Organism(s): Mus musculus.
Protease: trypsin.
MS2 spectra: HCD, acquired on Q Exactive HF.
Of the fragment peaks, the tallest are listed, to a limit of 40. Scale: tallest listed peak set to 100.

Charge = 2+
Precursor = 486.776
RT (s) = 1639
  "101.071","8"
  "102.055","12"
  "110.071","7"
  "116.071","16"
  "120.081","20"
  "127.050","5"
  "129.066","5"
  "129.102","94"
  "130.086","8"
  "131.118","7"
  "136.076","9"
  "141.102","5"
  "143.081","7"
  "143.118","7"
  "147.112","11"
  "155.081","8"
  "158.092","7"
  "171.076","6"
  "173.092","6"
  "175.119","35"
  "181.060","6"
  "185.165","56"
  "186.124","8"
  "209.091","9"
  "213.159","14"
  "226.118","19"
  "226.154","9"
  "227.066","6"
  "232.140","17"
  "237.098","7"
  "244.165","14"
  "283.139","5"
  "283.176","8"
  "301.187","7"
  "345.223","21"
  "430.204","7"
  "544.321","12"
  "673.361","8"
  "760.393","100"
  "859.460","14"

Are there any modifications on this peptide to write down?
Modifications to report: none.

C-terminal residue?
Arginine, symbol R.

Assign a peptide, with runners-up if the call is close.
IVSEQLQR
Confidence in the match: 99%

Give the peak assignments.
mz,ion
760.393,y6
185.165,a2
175.119,y1
859.460,y7
213.159,b2
102.055,E immonium
544.321,y4
101.071,Q immonium
673.361,y5
158.092,y1-17